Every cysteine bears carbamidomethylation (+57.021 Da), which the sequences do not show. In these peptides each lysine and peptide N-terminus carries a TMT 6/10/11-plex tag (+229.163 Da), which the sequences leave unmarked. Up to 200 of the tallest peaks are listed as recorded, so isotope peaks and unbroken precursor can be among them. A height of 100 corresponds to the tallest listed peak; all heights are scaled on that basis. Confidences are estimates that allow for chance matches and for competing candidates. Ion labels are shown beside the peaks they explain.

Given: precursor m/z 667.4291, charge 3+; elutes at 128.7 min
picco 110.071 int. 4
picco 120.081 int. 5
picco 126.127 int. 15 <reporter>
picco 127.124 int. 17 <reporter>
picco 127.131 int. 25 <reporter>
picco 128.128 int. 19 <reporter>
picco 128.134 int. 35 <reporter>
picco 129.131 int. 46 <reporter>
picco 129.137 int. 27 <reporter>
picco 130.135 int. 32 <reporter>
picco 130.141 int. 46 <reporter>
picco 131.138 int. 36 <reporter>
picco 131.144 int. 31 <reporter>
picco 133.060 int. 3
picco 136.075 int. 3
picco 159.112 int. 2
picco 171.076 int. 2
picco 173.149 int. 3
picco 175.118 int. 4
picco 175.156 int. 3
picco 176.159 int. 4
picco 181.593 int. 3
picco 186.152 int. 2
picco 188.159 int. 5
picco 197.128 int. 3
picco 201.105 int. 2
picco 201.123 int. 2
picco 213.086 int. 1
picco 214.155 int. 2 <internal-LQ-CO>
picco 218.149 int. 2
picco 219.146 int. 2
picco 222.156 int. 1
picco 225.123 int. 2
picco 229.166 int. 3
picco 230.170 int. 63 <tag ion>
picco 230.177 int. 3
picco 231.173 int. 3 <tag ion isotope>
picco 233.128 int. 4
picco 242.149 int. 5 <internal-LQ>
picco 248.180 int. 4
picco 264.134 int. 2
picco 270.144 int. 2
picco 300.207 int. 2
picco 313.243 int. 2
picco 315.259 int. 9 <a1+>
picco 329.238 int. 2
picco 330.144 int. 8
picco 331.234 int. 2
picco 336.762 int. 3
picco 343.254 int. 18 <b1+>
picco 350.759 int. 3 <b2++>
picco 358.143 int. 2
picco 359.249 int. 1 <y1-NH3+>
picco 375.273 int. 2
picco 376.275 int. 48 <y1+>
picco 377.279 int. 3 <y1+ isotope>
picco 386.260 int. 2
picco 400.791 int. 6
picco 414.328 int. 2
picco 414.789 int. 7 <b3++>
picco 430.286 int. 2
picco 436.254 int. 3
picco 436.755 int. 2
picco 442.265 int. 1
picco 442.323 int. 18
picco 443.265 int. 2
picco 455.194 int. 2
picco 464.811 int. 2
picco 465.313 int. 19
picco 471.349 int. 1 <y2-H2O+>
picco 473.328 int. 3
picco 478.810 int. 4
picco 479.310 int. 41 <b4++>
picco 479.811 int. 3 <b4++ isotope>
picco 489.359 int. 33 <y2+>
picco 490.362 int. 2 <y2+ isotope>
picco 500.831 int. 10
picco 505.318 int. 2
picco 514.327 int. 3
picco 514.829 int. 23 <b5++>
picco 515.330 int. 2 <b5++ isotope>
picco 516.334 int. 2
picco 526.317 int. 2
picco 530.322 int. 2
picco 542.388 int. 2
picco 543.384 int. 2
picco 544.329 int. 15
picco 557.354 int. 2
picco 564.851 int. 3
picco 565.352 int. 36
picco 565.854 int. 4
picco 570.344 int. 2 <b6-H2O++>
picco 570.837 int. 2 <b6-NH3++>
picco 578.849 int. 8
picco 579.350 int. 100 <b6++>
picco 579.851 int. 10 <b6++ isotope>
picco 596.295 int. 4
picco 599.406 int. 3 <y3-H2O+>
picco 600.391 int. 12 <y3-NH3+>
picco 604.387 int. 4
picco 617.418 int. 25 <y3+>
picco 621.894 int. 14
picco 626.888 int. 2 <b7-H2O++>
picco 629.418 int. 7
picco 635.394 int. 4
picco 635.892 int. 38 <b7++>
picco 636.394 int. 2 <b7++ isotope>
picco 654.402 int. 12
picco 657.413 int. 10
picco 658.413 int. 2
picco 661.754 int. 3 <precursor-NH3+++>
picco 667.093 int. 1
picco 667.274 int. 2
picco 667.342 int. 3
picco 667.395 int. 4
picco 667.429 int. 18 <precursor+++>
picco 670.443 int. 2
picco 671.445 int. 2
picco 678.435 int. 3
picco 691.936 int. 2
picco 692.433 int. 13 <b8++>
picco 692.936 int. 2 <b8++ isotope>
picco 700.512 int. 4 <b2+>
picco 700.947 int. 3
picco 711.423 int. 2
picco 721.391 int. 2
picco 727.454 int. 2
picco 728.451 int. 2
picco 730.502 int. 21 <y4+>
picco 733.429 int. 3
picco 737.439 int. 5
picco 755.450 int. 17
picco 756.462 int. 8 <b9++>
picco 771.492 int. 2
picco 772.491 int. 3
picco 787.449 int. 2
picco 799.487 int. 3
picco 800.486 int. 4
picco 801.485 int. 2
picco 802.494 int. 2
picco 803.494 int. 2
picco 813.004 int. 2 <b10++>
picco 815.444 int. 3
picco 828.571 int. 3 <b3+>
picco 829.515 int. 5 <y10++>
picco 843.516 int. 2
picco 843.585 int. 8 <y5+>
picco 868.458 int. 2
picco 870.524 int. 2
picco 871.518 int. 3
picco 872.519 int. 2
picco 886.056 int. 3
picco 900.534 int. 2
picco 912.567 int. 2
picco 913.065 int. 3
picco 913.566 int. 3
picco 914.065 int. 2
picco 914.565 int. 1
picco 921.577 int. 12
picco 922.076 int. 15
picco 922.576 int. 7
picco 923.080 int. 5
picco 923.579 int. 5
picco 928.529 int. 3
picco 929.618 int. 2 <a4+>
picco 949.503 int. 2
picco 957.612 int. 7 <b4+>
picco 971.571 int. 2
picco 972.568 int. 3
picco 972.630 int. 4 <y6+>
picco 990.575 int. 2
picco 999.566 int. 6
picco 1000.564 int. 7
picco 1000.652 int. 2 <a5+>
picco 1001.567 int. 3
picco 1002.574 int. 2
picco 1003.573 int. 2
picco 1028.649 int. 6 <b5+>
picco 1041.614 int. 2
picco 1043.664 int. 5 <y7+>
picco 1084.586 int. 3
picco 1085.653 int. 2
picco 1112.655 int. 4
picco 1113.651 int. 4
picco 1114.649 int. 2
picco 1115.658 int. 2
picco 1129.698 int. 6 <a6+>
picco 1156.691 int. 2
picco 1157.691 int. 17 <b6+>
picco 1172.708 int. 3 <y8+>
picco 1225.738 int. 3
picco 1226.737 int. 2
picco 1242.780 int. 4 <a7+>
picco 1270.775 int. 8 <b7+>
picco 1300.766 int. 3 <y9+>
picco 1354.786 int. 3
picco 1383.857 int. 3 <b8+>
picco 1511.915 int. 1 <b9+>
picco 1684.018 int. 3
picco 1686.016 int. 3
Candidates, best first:
1. LKQEAELLQLK (0.99)
Chemical formula: C83[13C]12H165N18[15N]3O24; Explained intensity: 65%; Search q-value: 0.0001; Neutral mass: 1999.265 Da; Residues the ladder does not order: none

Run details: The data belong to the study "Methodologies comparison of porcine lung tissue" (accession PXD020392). Sample organism: Sus scrofa domesticus. Experimental condition: material: lung tissue; tmt mix: control and hydrogen sulfide inhalation lung samples; fraction: fraction 4. Protease: trypsin. Fragmentation by HCD; spectra measured on Orbitrap Fusion Lumos.